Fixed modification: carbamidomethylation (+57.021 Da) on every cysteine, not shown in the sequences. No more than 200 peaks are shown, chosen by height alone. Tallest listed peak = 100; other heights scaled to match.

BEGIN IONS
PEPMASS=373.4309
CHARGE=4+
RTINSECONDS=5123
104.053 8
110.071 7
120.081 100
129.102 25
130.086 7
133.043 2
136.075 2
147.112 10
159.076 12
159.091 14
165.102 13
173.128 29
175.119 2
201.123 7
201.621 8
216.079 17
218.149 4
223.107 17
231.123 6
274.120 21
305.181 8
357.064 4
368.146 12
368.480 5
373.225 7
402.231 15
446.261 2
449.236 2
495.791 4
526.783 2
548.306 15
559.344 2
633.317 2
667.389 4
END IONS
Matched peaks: 147.112 = y1+, 218.149 = y2+, 305.181 = y3+, 402.231 = y4+, 201.621 = y4++, 667.389 = y6+, 526.783 = y10++, 129.102 = y1-H2O+, 130.086 = y1-NH3+, 201.123 = y2-NH3+, 159.076 = int. SA, 104.053 = immonium M, 110.071 = immonium H, 120.081 = immonium F, 133.043 = immonium C(cam), 159.091 = immonium W
Candidate sequences:
- FCMGAAWKHPSAK: 0.99
Molecular formula: C67H99N19O16S2 | Calculated mass: 1489.6959 Da | Error: -0.9 ppm | Intensity explained: 59% | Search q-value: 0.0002 | Source protein: Biotin synthase (bioB, Q88QX2) | Position in protein: 102-114 | Protein's organism: Pseudomonas putida | Measured neutral mass: 1489.694 Da | Order not fixed by the main ion series: F1-M3, G4-W7, K8-H9

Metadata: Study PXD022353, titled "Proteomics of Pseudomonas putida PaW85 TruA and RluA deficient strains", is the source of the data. Taxonomy: Pseudomonas putida KT2440. Sample conditions: strain: PaW85 (KT2440 isogenic); material: whole cells; genotype: wild type; medium: M9 glucose + casamino acids; time: mid-log phase. The digest was prepared with trypsin. Measured on LTQ Orbitrap XL.